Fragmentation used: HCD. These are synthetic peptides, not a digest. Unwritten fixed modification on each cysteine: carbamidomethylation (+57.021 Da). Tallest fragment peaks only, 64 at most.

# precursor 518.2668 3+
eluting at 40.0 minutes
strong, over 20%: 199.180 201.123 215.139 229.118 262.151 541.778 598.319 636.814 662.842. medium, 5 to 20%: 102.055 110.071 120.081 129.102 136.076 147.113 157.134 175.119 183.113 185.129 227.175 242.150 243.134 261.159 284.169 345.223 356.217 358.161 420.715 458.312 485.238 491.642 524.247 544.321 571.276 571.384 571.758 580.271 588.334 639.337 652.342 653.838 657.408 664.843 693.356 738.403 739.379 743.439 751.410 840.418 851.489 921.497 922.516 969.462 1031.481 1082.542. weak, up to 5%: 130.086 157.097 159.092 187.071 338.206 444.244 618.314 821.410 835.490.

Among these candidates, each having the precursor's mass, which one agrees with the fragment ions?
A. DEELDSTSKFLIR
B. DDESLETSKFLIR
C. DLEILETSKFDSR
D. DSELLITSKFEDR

C - DLEILETSKFDSR. Matched fragment ions of the b and y series: 1 for A, 1 for B, 15 for C and 1 for D.

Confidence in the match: 0.99
What each peak is: {"175.119": "y1", "262.151": "y2", "524.247": "y4", "652.342": "y5", "739.379": "y6", "840.418": "y7", "420.715": "y7²⁺", "969.462": "y8", "485.238": "y8²⁺", "1082.542": "y9", "541.778": "y9²⁺", "598.319": "y10²⁺", "662.842": "y11²⁺", "229.118": "b2", "358.161": "b3", "653.838": "y11-H2O²⁺", "201.123": "a2", "199.180": "IL-CO internal", "215.139": "LE-CO internal", "227.175": "IL internal", "243.134": "LE internal", "338.206": "LEI-H2O internal", "356.217": "LEI internal", "102.055": "Imm-E", "120.081": "Imm-F"}